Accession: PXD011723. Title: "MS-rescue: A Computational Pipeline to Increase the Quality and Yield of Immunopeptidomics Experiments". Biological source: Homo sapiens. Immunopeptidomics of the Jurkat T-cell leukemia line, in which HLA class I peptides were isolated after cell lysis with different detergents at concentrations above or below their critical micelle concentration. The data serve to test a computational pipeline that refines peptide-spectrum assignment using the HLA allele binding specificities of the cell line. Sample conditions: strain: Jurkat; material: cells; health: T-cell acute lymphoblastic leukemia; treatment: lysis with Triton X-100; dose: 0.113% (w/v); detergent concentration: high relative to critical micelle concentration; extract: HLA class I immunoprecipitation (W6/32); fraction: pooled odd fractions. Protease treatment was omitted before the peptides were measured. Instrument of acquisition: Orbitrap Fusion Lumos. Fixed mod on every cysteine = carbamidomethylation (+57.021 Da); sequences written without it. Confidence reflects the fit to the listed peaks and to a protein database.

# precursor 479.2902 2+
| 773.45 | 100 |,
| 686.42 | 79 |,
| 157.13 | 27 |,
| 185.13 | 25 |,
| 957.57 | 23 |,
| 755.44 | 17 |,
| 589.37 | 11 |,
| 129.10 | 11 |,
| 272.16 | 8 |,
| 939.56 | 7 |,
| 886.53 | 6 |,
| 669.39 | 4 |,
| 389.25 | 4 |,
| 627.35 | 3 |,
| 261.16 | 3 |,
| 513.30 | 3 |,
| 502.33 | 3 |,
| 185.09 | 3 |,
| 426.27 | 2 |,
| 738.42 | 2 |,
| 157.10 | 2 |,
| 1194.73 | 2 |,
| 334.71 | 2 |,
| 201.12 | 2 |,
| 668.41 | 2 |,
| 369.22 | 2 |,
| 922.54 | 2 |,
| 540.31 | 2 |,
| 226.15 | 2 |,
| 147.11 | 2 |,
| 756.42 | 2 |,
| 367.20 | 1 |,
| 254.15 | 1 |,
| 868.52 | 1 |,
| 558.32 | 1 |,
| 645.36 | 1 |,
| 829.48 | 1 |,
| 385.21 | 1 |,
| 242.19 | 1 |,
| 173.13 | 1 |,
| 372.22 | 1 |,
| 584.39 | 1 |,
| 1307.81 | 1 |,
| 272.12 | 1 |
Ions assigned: 129.10 (y1-18) | 147.11 (y1) | 157.10 (internal-SP-28) | 157.13 (a2) | 173.13 (internal-LS-28) | 185.09 (internal-SP) | 185.13 (b2) | 201.12 (internal-LS) | 242.19 (internal-LK) | 254.15 (b3-18) | 261.16 (y2) | 272.12 (internal-SPS) | 272.16 (b3) | 334.71 (y6-18(2+)) | 372.22 (y3-17) | 385.21 (internal-LSPS) | 389.25 (y3) | 426.27 (internal-PSLK) | 502.33 (y4) | 540.31 (internal-PSLKN) | 589.37 (y5) | 668.41 (y6-18) | 669.39 (y6-17) | 686.42 (y6) | 755.44 (y7-18) | 756.42 (y7-17) | 773.45 (y7) | 868.52 (y8-18) | 886.53 (y8) | 957.57 (parent)
ID: ALSPSLKNK
Estimated probability: 99%
Mods: none; Elemental formula: C42H76N12O13; Precursor mass error: +0.4 ppm; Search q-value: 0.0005; Taxon: Homo sapiens